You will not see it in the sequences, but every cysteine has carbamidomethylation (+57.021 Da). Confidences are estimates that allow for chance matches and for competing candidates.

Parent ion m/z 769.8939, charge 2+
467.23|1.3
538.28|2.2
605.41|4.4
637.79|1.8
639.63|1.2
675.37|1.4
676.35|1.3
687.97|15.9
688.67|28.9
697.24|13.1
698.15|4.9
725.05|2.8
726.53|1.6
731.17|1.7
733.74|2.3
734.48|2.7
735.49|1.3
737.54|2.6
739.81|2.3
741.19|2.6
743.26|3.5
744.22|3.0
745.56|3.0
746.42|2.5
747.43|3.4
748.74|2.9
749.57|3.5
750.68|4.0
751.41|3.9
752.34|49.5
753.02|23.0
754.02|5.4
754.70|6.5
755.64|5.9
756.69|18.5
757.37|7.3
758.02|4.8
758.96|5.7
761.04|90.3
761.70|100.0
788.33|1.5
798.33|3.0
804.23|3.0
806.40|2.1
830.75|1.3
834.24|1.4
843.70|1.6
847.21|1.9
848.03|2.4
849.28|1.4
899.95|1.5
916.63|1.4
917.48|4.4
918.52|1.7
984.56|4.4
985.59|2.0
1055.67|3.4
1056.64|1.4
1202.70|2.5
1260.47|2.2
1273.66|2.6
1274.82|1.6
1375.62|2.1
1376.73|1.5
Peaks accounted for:
* 538.28 = b5-17
* 605.41 = y5
* 697.24 = y12-18^2
* 734.48 = y6
* 735.49 = y6 13C
* 761.04 = parent-18^2
* 917.48 = b8-17
* 918.52 = b8-17 13C
* 984.56 = y8
* 985.59 = y8 13C
* 1055.67 = y9
* 1056.64 = y9 13C
* 1202.70 = y10
* 1273.66 = y11
* 1274.82 = y11 13C
Proposed peptides:
#1 QHAFAHIESHLDK(+6.02) (90%)
PTMs: a heavy SILAC label on K13
Monoisotopic mass: 1537.7733 Da
Precursor error: -0.0 ppm
Matched intensity: 28%
Measured neutral mass: 1537.773 Da
Residues the ladder does not order: Q1-H2, H6-I7, S9-K13

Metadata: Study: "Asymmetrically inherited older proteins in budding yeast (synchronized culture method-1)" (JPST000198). The sample derives from Saccharomyces cerevisiae. Conditions of this sample: material: mother cells; treatment: alpha-factor synchronization; time: one cell cycle after G1 release; fraction: fraction 14. The digest was prepared with trypsin. Which instrument? LTQ Orbitrap. Low-resolution MS/MS; allow 0.5 m/z on fragment masses.